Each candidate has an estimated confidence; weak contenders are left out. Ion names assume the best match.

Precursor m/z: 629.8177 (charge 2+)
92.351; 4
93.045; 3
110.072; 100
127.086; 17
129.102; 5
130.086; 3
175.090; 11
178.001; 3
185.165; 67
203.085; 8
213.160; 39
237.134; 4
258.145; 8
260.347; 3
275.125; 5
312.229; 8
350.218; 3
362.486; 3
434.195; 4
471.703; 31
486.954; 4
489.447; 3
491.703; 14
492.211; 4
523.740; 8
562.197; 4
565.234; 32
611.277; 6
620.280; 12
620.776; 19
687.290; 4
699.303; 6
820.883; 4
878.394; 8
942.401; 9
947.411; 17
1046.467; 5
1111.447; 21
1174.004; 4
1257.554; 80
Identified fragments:
  687.290 y5
  947.411 y7 +IM(ox)
  1046.467 y8 +V
  523.740 y8 2+
  213.160 b2 +VI
  312.229 b3 +V
  129.102 y1-H2O
  130.086 y1-NH3
  185.165 a2
  110.072 Imm-H
Putative peptide: VIVIM(ox)EHC(cam)NK
Probability: 0.90
Mods: oxidation on M5 and carbamidomethylation on C8; Molecular formula: C53H91N15O16S2; Calculated mass: 1257.6210 Da; Cleavages seen: 3 of 9; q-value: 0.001; Taxon: Helicobacter pylori; Residues the ladder does not order: V1-I2, I4-M5, E6-K10

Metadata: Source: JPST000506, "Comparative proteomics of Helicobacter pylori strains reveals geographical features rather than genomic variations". Recorded for this sample: organism: Helicobacter pylori. Digestion of the proteins employed trypsin.